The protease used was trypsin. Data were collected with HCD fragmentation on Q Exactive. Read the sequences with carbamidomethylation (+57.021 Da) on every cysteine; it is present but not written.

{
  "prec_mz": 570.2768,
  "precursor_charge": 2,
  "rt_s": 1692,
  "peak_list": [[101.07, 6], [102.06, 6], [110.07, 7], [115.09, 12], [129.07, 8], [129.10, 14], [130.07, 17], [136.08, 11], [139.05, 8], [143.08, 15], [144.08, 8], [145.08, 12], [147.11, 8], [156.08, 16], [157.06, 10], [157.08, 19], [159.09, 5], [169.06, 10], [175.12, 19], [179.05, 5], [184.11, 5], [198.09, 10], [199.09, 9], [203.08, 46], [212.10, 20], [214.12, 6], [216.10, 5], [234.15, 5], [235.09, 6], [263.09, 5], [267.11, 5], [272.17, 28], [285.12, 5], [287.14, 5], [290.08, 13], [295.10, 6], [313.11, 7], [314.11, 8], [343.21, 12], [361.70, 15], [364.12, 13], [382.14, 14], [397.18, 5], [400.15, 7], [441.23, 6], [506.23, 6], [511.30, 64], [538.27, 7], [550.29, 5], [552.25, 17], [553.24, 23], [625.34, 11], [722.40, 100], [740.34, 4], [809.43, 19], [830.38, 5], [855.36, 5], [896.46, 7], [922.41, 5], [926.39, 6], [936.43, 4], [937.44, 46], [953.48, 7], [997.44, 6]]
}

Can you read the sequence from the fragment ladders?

Converting the precursor at m/z 570.2768 (2+) to neutral mass gives 1138.539 Da.

y ladder from the C-terminus, baseline water + proton = 19.018:
y1 175.12: +156.10 = R
y2 272.17: +97.05 = P
y3 343.21: +71.04 = A
y5 511.30: +168.09 = a mass that would fit A + P
y6 625.34: +114.04 = N
y7 722.40: +97.06 = P
y8 809.43: +87.03 = S
y9 896.46: +87.03 = S
y10 953.48: +57.02 = G
MH+ exceeds the last y ion by 186.07, corresponding to a mass that would fit W, or A + D, or E + G

Partial sequence: [gap 186.07]GSSPN[gap 168.09]APR.

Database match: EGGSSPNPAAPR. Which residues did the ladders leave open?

The gap of 186.07 is EG, calculated 186.064.
The gap of 168.09 is PA, calculated 168.090.
Total: 1138.537 Da calculated, 1138.539 Da from the precursor.

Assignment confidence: almost certain
Fragment matches: 102.06: a1, 169.06: b2-H2O, 175.12: y1, 216.10: a3, 272.17: y2, 313.11: b4-H2O, 343.21: y3, 361.70: y7(2+), 400.15: b5-H2O, 511.30: y5, 625.34: y6, 722.40: y7, 809.43: y8, 896.46: y9, 953.48: y10